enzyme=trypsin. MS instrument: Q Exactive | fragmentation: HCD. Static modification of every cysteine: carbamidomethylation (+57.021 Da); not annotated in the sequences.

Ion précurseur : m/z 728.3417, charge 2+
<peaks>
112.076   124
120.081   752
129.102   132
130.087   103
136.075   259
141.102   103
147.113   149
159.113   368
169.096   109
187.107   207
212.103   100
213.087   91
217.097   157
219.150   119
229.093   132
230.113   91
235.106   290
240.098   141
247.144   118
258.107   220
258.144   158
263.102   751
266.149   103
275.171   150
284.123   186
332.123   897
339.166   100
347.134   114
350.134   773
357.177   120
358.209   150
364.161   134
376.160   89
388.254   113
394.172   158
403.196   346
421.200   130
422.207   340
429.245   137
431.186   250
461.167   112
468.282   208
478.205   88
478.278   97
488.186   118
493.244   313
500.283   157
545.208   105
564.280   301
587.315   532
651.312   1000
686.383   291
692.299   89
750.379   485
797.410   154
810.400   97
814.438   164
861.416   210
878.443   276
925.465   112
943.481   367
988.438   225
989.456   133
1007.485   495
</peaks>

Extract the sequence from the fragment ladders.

With a charge of 2+, the precursor at m/z 728.3417 amounts to 1454.669 Da as a neutral molecule.

y ladder, starting at 19.018 for water plus a proton, read from the C-terminus:
y1 147.113: +128.095 = K
y2 275.171: +128.058 = Q
y3 422.207: +147.036 = M(+15.99)
y4 493.244: +71.037 = A
y5 564.280: +71.036 = A
y6 651.312: +87.032 = S
y7 750.379: +99.067 = V
y8 878.443: +128.064 = Q
y9 1007.485: +129.042 = E
The last y ion falls 448.19 short of MH+, which corresponds to a stretch of undetermined residues

b fragments, read from the N-terminus, starting with one proton (1.007):
b2 263.102: +262.095 = a gap that fits D + F, or M + M (order open)
b3 350.134: +87.032 = S

Joining the ladders at b 350.134 and y 1007.485: 99.06 = V

Partial sequence: [gap 262.095]SVEQVSAAM(+15.99)QK.

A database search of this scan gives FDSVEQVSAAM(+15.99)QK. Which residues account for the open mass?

262.095: FD, 262.095 by calculation
Total: 1454.671 Da calculated, 1454.669 Da from the precursor.

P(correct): 99%
Ions assigned: 147.113 = y(1), 275.171 = y(2), 422.207 = y(3), 493.244 = y(4), 564.280 = y(5), 651.312 = y(6), 750.379 = y(7), 878.443 = y(8), 1007.485 = y(9), 263.102 = b(2), 350.134 = b(3), 129.102 = y(1)-H2O, 130.087 = y(1)-NH3, 258.144 = y(2)-NH3, 358.209 = y(3)-CH4SO, 429.245 = y(4)-CH4SO, 500.283 = y(5)-CH4SO, 587.315 = y(6)-CH4SO, 686.383 = y(7)-CH4SO, 814.438 = y(8)-CH4SO, 861.416 = y(8)-NH3, 943.481 = y(9)-CH4SO, 332.123 = b(3)-H2O, 431.186 = b(4)-H2O, 235.106 = a(2), 159.113 = int(SV-CO), 169.096 = int(SV-H2O), 187.107 = int(SV), 212.103 = int(SAA-H2O), 230.113 = int(SAA), 240.098 = int(EQ-H2O), 258.107 = int(EQ), 339.166 = int(VEQ-H2O), 357.177 = int(VEQ), 120.081 = imm(F)